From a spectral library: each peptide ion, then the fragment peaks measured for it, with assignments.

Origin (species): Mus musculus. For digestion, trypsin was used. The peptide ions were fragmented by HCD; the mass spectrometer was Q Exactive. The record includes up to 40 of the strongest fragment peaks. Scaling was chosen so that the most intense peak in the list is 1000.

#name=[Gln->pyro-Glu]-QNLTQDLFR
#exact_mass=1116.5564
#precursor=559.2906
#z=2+
Product m/z	Relative	assignment
84.045	122	a1
84.081	73
86.097	1000	immonium L/I
92.167	134
101.071	61	immonium Q
102.055	51
110.071	73
120.081	275	immonium F
129.102	104
136.076	103
147.113	50
171.113	42
173.129	87
175.120	175	y1
180.102	66
201.124	173	internal-DL-28
212.103	43	internal-TQ-18
215.140	47	internal-LT
229.118	36	internal-DL
230.114	65	internal-TQ
240.099	90
258.109	72
294.148	42
311.172	49	a3
322.187	96	y2
339.166	53	b3
373.731	80
422.203	43	b4-18
435.272	58	y3
440.214	50	b4
441.220	53
549.817	66
550.305	188	y4
661.333	55	y5-17
675.404	37
678.356	131	y5
746.460	240
779.408	111	y6
856.516	46
859.537	64
//
How sure: 0.99

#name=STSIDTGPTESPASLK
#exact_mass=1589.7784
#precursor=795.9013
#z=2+
Product m/z	Relative	assignment
121.049	92
126.046	78
129.103	117	y1-18
144.872	114
147.113	263	y1
153.657	89
171.076	125	b2-18
171.113	147
173.129	262	internal-SI-28
185.094	114	internal-SP
189.088	317	b2
193.100	105
201.124	246	internal-SI
227.533	113
230.047	130
240.099	252
258.109	730	b3-18
261.157	128
276.119	283	b3
288.155	174
290.081	129
316.150	168	internal-SID
371.195	203	b4-18
389.204	138	b4
515.323	244	y5
541.728	148
602.351	446	y6
929.495	754	y9
986.511	1000	y10
1087.565	470	y11
1202.598	790	y12
//
How sure: 0.99

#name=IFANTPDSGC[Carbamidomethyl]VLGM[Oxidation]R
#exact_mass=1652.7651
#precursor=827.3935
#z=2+
Product m/z	Relative	assignment
120.081	206	immonium F
175.120	121	y1
186.088	89	internal-AN
201.124	94
216.099	93	internal-NT
233.165	436	a2
261.131	76
261.160	488	b2
287.135	130	internal-ANT
314.172	108
332.197	108	b3
333.156	79	internal-FAN
376.154	130
379.176	158	y3
400.155	140
416.194	135
434.205	84	internal-FANT
446.241	89	b4
475.222	107
492.261	76	y4
502.269	75
529.277	73	b5-18
547.287	110	b5
554.248	263	y10^2
595.770	86	y11-18^2
645.320	86
652.794	106	y12-18^2
653.287	118	y12-17^2
808.384	146	y7
818.391	81	precursor-18^2
831.416	104	y8-64
895.409	190	y8
1043.498	594	y10-64
1044.489	250
1107.494	1000	y10
1144.544	90	y11-64
1208.536	127	y11
1322.563	100
1329.638	75
1393.641	97	y13
//
How sure: 0.99